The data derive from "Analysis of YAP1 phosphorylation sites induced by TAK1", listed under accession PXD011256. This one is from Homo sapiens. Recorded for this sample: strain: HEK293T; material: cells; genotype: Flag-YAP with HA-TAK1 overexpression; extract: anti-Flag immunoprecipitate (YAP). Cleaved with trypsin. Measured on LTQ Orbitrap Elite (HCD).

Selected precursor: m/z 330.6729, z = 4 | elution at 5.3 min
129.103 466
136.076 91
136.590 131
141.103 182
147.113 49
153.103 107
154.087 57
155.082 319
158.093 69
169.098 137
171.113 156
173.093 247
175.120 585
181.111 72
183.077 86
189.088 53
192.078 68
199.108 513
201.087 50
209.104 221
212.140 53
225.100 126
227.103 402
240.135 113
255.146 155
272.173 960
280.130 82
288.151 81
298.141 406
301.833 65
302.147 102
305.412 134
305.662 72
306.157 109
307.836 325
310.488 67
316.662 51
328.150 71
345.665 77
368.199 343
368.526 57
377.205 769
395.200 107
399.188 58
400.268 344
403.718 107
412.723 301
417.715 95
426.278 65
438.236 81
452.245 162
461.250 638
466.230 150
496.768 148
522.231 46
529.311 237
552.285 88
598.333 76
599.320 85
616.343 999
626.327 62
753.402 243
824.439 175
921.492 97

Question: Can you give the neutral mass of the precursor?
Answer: Using (m/z − 1.00728) × 4, the mass is 1318.662 Da.

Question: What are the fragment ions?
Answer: 175.120: y_1 +R, 272.173: y_2 +P, 136.590: y_2(2+), 400.268: y_3 +K, 529.311: y_4 +E, 616.343: y_5 +S, 753.402: y_6 +H, 377.205: y_6(2+), 824.439: y_7 +A, 412.723: y_7(2+), 921.492: y_8 +P, 461.250: y_8(2+), 307.836: y_8(3+), 496.768: y_9(2+) +A, 305.412: y_11(4+) +PE, 199.108: b_2 +TP, 328.150: b_3 +E, 399.188: b_4 +A, 158.093: y_1-17, 255.146: y_2-17, 598.333: y_5-18, 599.320: y_5-17, 368.199: y_6-18(2+), 403.718: y_7-18(2+), 452.245: y_8-18(2+), 552.285: y_10-18(2+), 171.113: a_2, 141.103: AP-28 internal, 169.098: AP internal, 173.093: EA-28 internal, 181.111: AH-28 internal, 183.077: EA-18 internal, 201.087: EA internal, 209.104: AH internal, 225.100: HS internal, 227.103: PE internal, 240.135: APA internal, 280.130: PEA-18 internal, 298.141: PEA internal, 306.157: PAH internal, 466.230: PEAPA internal, 522.231: PAHSE internal, 305.662: y_11(4+) M+1

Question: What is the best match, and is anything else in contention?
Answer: TPEAPAHSEKPR
Match confidence: very high